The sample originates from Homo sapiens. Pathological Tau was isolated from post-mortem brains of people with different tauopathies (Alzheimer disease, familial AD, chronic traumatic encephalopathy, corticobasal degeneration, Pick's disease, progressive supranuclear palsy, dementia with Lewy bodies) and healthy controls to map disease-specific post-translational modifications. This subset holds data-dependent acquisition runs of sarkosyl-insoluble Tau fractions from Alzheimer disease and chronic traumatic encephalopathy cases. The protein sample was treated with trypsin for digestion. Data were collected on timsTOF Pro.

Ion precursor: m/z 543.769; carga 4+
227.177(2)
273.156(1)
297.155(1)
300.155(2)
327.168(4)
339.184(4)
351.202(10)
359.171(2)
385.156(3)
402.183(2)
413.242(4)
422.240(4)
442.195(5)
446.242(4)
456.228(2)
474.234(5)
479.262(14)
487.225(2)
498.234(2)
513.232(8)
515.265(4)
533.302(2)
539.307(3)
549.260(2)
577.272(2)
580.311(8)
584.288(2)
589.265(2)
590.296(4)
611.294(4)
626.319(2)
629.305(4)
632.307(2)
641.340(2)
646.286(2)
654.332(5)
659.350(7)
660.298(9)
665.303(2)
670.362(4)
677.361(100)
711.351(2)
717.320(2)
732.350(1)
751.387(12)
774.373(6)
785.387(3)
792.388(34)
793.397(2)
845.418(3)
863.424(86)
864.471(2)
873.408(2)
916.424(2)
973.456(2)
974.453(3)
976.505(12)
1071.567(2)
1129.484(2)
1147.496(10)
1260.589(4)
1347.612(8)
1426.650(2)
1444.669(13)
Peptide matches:
- QC(+71.04)VINVPSLC(+71.04)GMDHTEKR, probability 0.99
Modifications: propionamide on C2 and propionamide on C10
Calculated monoisotopic mass: 2171.0286 Da
Intensity explained: 17%
Bond coverage: 12 of 17
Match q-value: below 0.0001
Organism: Homo sapiens
Precursor neutral mass: 2171.047 Da
Order not shown by the fragments: Q1-V3, T15-R18
Annotated peaks: y5-17^2 at 327.168 | b3-17 at 385.156 | b3 at 402.183 | y8^2 at 487.225 | b4-17 at 498.234 | b4 at 515.265 | y4 at 533.302 | b5-18 at 611.294 | b5 at 629.305 | y11-18^2 at 665.303 | y5 at 670.362 | b6-17 at 711.351 | y6 at 785.387 | y7 at 916.424 | y8 at 973.456 | y9-18 at 1129.484 | y9 at 1147.496 | y10 at 1260.589 | y11 at 1347.612 | y12-18 at 1426.650 | y12 at 1444.669